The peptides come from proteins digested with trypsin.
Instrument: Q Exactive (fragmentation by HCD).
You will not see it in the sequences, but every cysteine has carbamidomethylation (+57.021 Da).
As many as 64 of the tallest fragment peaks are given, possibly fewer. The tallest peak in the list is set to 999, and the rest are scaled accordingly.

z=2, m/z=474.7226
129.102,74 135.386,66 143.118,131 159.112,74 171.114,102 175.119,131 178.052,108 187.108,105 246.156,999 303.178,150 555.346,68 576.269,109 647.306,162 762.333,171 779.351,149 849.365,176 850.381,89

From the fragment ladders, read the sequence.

Precursor (2+) at m/z 474.7226: neutral mass 947.431 Da.

The y ladder begins at 19.018 (water plus a proton) and is read from the C-terminus:
y1 175.119: +156.101 = R
y2 303.178: +128.059 = Q
y ion 576.269: +273.091 = a gap, left open
y ion 647.306: +71.037 = A
y ion 762.333: +115.027 = D
y ion 849.365: +87.032 = S
MH+ - last y ion: 99.07 = V

From these steps alone: VSDA[gap 273.091]QR.

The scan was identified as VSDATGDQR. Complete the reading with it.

The gap of 273.091 is TGD, calculated 273.096.
Peptide mass: 947.431 Da (calculated).

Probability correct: 99%
Fragment annotation: 849.365 = y8, 762.333 = y7, 647.306 = y6, 303.178 = y2, 175.119 = y1, 576.269 = y5, 187.108 = b2, 159.112 = a2